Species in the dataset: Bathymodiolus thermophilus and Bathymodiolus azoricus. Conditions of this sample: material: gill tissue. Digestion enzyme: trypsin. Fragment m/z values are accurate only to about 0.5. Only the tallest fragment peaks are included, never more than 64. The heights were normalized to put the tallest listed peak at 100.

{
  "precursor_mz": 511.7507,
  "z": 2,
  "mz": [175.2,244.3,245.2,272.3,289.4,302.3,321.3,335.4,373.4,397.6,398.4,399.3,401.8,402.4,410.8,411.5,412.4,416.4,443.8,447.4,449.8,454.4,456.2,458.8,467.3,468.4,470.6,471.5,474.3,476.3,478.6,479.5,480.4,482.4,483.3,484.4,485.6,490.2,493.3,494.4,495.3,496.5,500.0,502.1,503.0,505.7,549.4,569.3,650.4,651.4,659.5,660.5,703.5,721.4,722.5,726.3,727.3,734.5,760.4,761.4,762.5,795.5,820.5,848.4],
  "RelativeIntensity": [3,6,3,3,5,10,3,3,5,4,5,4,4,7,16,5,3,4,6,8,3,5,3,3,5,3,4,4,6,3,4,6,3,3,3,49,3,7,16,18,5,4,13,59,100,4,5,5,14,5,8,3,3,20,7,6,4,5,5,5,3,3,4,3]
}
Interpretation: SDVATM(+15.99)LNR
Confidence: 99%
PTMs: oxidation on M6 | Theoretical neutral mass: 1021.4862 Da | Mass error: +0.6 ppm | Explained intensity: 37% | Measured neutral mass: 1021.487 Da
Marked peaks: y2 (289.4) | y3 (402.4) | y4 (549.4) | y5 (650.4) | y6 (721.4) | y7++ (410.8) | b3 (302.3) | b5 (474.3) | b7 (734.5) | b8 (848.4) | y6-H2O (703.5) | precursor-H2O++ (503.0) | y5 isotope (651.4) | y6 isotope (722.5)